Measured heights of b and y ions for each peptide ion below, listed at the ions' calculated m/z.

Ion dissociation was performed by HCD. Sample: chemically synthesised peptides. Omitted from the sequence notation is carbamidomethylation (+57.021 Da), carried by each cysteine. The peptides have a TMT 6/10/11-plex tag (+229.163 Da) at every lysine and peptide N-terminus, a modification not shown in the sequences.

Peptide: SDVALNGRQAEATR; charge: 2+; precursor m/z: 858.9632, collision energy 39
175.119 57 y_1
276.167 6 y_2
317.202 15 b_1
347.204 45 y_3
432.229 89 b_2
521.796 5 b_8++
531.298 22 b_3
547.283 6 y_5
558.299 7 y_10++
593.818 6 y_11++
602.335 27 b_4
643.352 95 y_12++
675.342 17 y_6
685.865 15 b_11++
700.866 7 y_13++
715.419 23 b_5
771.907 16 b_13++
829.462 100 b_6
886.483 6 b_7
1042.584 5 b_8
1542.807 5 b_13

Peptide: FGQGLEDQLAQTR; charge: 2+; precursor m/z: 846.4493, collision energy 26
175.119 21 y_1
276.167 9 y_2
377.239 33 b_1
404.225 6 y_3
434.260 12 b_2
475.262 9 y_4
562.319 21 b_3
588.346 5 y_5
619.340 7 b_4
716.405 100 y_6
732.424 13 b_5
831.432 19 y_7
861.467 20 b_6
960.474 8 y_8
976.494 71 b_7
1073.559 4 y_9
1104.552 10 b_8
1130.580 9 y_10
1217.636 10 b_9
1258.639 3 y_11
1288.673 8 b_10
1315.660 15 y_12
1416.732 4 b_11
1517.780 4 b_12

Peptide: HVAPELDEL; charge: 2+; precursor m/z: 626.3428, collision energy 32
132.102 4 y_1
261.145 3 y_2
317.697 3 b_4++
367.229 17 b_1
376.171 2 y_3
382.219 30 b_5++
438.761 6 b_6++
466.298 33 b_2
489.255 1 y_4
496.274 36 b_7++
537.335 100 b_3
560.795 6 b_8++
634.387 1 b_4
715.351 6 y_6
763.430 28 b_5
876.514 10 b_6
991.541 13 b_7
1120.584 3 b_8

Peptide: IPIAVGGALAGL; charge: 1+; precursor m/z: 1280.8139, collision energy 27
343.254 76 b_1
373.245 1 y_4
440.307 4 b_2
501.303 1 y_6
553.391 32 b_3
558.325 6 y_7
624.428 45 b_4
657.393 7 y_8
723.497 87 b_5
728.430 7 y_9
780.518 24 b_6
837.540 15 b_7
908.577 49 b_8
938.567 100 y_11
1021.661 66 b_9
1092.698 77 b_10
1149.719 22 b_11

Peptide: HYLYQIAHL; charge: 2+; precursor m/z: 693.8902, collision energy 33
269.161 100 y_2
340.198 27 y_3
367.229 19 b_1
403.724 11 b_4++
453.282 8 y_4
467.753 75 b_5++
524.295 15 b_6++
530.292 18 b_2
559.813 10 b_7++
628.343 20 b_8++
643.377 27 b_3
744.404 4 y_6
806.440 30 b_4
934.498 55 b_5
1020.551 8 y_8
1047.583 40 b_6
1118.620 71 b_7

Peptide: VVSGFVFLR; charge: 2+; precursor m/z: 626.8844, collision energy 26
175.119 95 y_1
288.203 5 y_2
329.239 100 b_1
428.307 42 b_2
435.271 5 y_3
515.339 15 b_3
534.340 3 y_4
572.361 9 b_4
681.408 4 y_5
719.429 31 b_5
738.430 14 y_6
818.497 68 b_6
825.462 41 y_7
924.530 92 y_8
965.566 58 b_7
1078.650 47 b_8

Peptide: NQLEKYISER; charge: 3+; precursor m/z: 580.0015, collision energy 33
175.119 88 y_1
304.162 3 y_2
344.213 11 b_1
391.194 5 y_3
472.272 13 b_2
504.278 6 y_4
512.803 27 y_6++
536.332 45 b_5++
577.324 11 y_7++
585.356 8 b_3
617.863 49 b_6++
633.866 14 y_8++
667.341 7 y_5
674.405 47 b_7++
697.896 18 y_9++
714.398 11 b_4
717.922 30 b_8++
782.443 100 b_9++